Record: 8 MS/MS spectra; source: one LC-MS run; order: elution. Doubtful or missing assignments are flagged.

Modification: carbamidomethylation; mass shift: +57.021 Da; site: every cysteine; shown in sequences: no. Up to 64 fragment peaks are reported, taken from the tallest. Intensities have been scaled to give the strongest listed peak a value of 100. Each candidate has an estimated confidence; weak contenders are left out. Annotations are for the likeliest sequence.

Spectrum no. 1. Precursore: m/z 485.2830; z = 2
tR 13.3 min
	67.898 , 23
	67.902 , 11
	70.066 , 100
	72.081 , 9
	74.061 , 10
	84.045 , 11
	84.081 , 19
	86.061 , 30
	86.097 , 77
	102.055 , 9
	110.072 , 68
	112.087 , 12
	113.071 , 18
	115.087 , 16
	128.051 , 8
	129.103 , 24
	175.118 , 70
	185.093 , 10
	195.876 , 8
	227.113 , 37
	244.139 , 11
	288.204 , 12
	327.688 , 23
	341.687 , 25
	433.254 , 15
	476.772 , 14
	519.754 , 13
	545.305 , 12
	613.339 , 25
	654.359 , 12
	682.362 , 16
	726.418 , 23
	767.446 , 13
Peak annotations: {"86.097": "Imm-L/I", "175.118": "y1", "110.072": "Imm-H", "227.113": "b2-NH3", "613.339": "y5", "341.687": "b6²⁺", "726.418": "y6", "682.362": "b6", "433.254": "y7-NH3²⁺", "476.772": "precursor-NH3²⁺", "288.204": "y2", "545.305": "b5", "112.087": "Imm-R-NH3", "244.139": "b2", "74.061": "Imm-T"}
Best hit: SRLSTHLR
Estimated confidence: moderate, 80%

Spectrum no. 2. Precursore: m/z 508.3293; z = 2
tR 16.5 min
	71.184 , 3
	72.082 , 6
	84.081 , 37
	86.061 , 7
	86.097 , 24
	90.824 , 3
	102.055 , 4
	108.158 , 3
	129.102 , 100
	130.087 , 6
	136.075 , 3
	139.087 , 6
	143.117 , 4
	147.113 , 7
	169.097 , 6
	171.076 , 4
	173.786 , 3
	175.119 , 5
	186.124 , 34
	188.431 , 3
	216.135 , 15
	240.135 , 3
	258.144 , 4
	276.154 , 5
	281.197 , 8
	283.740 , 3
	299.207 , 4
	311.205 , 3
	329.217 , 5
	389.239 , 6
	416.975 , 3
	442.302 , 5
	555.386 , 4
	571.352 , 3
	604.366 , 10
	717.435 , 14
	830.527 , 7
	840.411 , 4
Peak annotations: {"129.102": "y1-H2O", "84.081": "Imm-K-NH3", "186.124": "b2", "86.097": "Imm-L/I", "604.366": "y5", "281.197": "b3-H2O", "147.113": "y1", "830.527": "y7", "389.239": "y3", "130.087": "y1-NH3", "169.097": "b2-NH3", "442.302": "int. KILS", "276.154": "y2", "329.217": "int. LSK", "299.207": "b3", "102.055": "Imm-E", "258.144": "y2-H2O", "311.205": "int. LSK-H2O"}
Best hit: GKILSKLEK
Estimated confidence: high, 95%

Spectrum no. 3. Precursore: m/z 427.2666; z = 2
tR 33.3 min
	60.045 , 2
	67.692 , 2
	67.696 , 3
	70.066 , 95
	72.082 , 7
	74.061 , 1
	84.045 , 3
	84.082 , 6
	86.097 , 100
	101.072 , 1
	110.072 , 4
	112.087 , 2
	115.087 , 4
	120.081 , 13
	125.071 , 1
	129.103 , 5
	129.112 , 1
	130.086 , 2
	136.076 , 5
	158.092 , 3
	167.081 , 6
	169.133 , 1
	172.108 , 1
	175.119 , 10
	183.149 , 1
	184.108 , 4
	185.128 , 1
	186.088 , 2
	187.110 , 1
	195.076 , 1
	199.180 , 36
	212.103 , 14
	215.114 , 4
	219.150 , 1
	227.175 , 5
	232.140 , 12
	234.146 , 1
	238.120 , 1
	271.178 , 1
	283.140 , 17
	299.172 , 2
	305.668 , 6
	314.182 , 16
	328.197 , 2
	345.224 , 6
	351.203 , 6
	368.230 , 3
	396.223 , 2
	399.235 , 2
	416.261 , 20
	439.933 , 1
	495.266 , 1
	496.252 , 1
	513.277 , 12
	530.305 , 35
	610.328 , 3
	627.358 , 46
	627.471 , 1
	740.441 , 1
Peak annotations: {"86.097": "Imm-L/I", "70.066": "Imm-P", "627.358": "y6", "199.180": "a2", "530.305": "y5", "416.261": "y4", "283.140": "int. PNA", "314.182": "y6²⁺", "212.103": "int. PN", "513.277": "y5-NH3", "232.140": "y2", "175.119": "y1", "345.224": "y3", "305.668": "y6-NH3²⁺", "227.175": "b2", "184.108": "int. PN-CO", "215.114": "y2-NH3", "158.092": "y1-NH3", "610.328": "y6-NH3", "299.172": "int. NAI", "112.087": "Imm-R-NH3", "186.088": "int. NA", "396.223": "int. LPNA", "328.197": "y3-NH3", "399.235": "y4-NH3", "185.128": "int. AI", "129.112": "Imm-R", "740.441": "y7"}
Best hit: LLPNAIGR
Estimated confidence: very high, 99%

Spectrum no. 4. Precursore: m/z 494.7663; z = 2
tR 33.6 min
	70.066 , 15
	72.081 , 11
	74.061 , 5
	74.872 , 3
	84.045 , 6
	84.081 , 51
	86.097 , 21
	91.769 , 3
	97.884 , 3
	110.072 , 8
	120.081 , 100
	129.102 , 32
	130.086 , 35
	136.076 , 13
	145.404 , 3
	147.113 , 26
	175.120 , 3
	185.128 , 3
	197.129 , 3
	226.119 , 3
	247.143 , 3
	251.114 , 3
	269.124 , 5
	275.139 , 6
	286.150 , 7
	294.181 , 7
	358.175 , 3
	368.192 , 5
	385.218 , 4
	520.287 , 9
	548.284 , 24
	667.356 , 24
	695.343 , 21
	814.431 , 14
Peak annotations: {"120.081": "Imm-F", "84.081": "Imm-K-NH3", "130.086": "y1-NH3", "129.102": "y1-H2O", "147.113": "y1", "667.356": "a5", "548.284": "b4", "695.343": "b5", "136.076": "Imm-Y", "72.081": "Imm-V", "520.287": "a4", "294.181": "y2", "286.150": "b2", "84.045": "Imm-E-H2O", "368.192": "b3-NH3", "269.124": "b2-NH3", "385.218": "b3"}
Best hit: ERVYFFK
Estimated confidence: moderate, 75%

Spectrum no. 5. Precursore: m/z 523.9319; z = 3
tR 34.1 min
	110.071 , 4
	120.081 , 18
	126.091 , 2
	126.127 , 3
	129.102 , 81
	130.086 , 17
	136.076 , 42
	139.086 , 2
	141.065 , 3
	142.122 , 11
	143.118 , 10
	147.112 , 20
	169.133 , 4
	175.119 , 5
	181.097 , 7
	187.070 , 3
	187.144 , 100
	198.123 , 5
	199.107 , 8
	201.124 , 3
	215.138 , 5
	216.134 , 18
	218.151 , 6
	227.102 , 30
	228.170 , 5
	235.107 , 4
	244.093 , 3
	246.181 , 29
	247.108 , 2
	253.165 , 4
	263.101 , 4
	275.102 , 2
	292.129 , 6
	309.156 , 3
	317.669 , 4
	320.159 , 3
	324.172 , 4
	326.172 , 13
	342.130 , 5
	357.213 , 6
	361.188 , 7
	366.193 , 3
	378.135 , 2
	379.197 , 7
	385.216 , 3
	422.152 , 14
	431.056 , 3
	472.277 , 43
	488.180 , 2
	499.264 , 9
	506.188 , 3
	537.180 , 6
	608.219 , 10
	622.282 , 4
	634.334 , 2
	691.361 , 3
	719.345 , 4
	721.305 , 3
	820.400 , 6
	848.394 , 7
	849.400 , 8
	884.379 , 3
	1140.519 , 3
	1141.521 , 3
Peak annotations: no ion series assigned
Best hit: unassigned

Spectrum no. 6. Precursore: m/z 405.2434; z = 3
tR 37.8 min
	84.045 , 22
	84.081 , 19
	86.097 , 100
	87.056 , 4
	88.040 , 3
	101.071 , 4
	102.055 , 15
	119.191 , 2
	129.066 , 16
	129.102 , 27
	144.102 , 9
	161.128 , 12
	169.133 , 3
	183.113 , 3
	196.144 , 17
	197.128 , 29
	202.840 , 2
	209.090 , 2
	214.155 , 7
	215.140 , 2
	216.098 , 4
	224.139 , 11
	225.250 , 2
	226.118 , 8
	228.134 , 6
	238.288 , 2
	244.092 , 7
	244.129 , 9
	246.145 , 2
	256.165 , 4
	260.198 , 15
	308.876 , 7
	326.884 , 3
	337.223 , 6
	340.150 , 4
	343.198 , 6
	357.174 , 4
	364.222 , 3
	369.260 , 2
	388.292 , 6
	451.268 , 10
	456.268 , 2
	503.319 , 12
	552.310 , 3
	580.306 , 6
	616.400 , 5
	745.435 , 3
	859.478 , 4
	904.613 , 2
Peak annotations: no ion series assigned
Best hit: no reliable match

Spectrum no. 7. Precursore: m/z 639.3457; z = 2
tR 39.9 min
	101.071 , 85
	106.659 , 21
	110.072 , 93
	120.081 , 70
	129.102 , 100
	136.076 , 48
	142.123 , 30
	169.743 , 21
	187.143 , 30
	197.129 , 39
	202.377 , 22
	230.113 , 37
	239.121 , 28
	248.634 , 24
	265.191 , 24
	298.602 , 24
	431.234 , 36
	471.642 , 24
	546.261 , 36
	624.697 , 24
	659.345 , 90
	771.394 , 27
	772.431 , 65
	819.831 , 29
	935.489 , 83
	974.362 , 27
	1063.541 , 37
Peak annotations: no ion series assigned
Best hit: not identified

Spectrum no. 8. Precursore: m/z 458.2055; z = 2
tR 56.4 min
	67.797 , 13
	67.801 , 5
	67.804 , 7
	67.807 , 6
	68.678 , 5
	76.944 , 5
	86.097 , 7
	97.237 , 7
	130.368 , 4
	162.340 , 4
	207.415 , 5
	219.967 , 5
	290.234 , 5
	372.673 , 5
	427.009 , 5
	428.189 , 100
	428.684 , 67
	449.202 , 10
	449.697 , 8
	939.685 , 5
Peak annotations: no ion series assigned
Best hit: none found

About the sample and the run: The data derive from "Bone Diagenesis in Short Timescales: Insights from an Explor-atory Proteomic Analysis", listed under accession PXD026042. Source species: Rattus rattus. Conditions of this sample: material: limb bone; extract: acid-insoluble guanidine hydrochloride extract. The protease here was trypsin. Acquisition instrument: Q Exactive HF.